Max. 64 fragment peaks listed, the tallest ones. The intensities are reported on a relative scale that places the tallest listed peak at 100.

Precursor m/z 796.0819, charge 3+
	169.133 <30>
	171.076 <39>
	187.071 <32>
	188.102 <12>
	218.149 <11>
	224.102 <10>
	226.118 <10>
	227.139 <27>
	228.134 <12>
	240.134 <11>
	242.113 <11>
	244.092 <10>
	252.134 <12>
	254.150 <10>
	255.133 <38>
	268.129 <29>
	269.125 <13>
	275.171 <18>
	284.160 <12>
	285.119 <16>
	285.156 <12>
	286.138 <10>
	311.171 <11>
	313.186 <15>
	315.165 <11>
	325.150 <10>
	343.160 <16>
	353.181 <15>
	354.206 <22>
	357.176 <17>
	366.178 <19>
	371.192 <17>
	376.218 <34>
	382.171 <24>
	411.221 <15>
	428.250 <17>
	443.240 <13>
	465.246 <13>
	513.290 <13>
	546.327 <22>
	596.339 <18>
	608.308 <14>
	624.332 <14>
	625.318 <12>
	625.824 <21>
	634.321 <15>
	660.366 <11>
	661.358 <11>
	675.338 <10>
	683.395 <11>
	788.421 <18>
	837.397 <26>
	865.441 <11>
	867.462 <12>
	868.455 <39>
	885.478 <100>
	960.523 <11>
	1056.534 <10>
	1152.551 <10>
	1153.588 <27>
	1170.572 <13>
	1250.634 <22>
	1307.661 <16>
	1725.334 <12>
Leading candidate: GEVGLP[+15.9949]GLSGPVGPPGNPGANGLTGAK (0.75)
Precursor neutral mass: 2385.224 Da
Peak assignments: 885.478 y10 | 171.076 internal P[+15.9949]G | 868.455 y10-17 | 376.218 y4 | 187.071 b2 | 268.129 b3-18 | 1153.588 y13 | 227.139 internal LP[+15.9949] | 1250.634 y14 | 546.327 y6 | 625.824 y14^2 | 366.178 internal PPGN | 788.421 y9 | 275.171 y3 | 371.192 internal P[+15.9949]GLS | 343.160 b4 | 1307.661 y15 | 608.308 b7-18 | 269.125 internal PGN | 443.240 y10^2 | 252.134 internal GPP | 284.160 internal GLP[+15.9949] | 867.462 y10-18 | 285.156 internal NGL | 311.171 internal GPVG | 242.113 internal SGP | 218.149 y2 | 865.441 b10-18 | 315.165 a4 | 660.366 y7 | 226.118 internal PGA | 224.102 internal SGP-18 | 254.150 internal GPV | 1056.534 y12 | 286.138 b3 | 325.150 b4-18

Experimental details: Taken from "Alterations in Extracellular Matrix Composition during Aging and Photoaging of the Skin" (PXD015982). The sample under study is from Homo sapiens. Conditions of this sample: material: skin, inner arm (sun-protected); extract: insoluble ECM fraction (CNBr digest). Digestion enzyme: trypsin. Spectra from LTQ Orbitrap Velos.